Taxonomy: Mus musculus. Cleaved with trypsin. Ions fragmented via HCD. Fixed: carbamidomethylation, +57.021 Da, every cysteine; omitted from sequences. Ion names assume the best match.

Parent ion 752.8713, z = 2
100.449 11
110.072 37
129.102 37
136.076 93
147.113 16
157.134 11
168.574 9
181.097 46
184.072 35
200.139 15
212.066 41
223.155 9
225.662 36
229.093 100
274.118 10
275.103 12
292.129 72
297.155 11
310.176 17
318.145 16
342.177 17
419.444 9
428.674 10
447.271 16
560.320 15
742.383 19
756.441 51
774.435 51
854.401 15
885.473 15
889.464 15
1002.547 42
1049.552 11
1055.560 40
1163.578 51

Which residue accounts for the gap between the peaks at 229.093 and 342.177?
Delta = 113.084; match: leucine or isoleucine (L/I) (residue mass 113.084).

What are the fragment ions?
147.113 (y1), 310.176 (y2), 560.320 (y4), 756.441 (y6), 1163.578 (y9), 229.093 (b2), 342.177 (b3), 129.102 (y1-H2O), 212.066 (b2-NH3), 447.271 (internal PVHL), 110.072 (immonium H), 136.076 (immonium Y)

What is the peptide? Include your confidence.
1. NNIDYEPVHLYK (90%)

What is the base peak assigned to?
m/z 229.093: b2, the first 2 residues (NN), charge 1+.

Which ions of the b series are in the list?
b2 and b3.

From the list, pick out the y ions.
y1, y2, y4, y6 and y9.

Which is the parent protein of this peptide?
5'-nucleotidase domain-containing protein 3 (Nt5dc3, Q3UHB1), residues 235 to 246 (other genes whose proteins hold it: 1).